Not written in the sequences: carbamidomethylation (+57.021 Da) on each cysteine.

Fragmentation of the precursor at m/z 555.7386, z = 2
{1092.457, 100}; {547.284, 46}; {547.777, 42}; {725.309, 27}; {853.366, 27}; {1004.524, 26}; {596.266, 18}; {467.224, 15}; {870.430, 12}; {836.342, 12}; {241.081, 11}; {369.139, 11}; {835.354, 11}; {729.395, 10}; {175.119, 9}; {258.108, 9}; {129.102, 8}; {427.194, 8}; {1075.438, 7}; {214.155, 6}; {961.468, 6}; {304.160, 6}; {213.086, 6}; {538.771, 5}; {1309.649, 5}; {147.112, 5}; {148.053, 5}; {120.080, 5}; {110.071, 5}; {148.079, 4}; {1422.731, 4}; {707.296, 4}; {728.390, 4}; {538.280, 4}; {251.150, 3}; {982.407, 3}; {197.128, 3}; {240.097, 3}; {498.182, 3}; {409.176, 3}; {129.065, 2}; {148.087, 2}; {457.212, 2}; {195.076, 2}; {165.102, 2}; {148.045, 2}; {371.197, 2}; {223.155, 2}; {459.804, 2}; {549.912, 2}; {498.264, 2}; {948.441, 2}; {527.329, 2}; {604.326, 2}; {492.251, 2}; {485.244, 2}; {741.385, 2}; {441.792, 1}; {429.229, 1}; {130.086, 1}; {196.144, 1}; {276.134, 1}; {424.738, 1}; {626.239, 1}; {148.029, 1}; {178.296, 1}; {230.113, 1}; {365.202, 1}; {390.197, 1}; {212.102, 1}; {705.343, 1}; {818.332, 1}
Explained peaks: [(175.119, "y1+ +R"), (304.160, "y2+ +E"), (467.224, "y3+ +Y"), (596.266, "y4+ +E"), (725.309, "y5+ +E"), (853.366, "y6+ +Q"), (982.407, "y7+ +E"), (258.108, "b2+ +QE"), (707.296, "y5-H2O+"), (835.354, "y6-H2O+"), (836.342, "y6-NH3+"), (240.097, "b2-H2O+"), (241.081, "b2-NH3+"), (369.139, "b3-NH3+"), (498.182, "b4-NH3+"), (626.239, "b5-H2O+"), (230.113, "a2+")]
Peptide candidates:
  QEQEEYER (99%)
Elemental formula: C45H67N13O20
Calculated monoisotopic mass: 1109.4625 Da
Error: +0.1 ppm
Explained intensity: 31%
Protein: Unconventional myosin-Ig (MYO1G, B0I1T2)
Position in protein: 430-437
Precursor neutral mass: 1109.463 Da
Order not shown by the fragments: none

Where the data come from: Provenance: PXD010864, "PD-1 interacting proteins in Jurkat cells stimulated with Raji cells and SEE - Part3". The sample originates from Homo sapiens. The sample: strain: Jurkat T cells with Raji B cells; material: cell lysate; extract: Strep-Tactin affinity purification of PD-1 complexes. The sample was digested using trypsin. These spectra were measured on Orbitrap Fusion Lumos. Where isotope peaks gave a fragment's charge, it was converted to its singly charged m/z.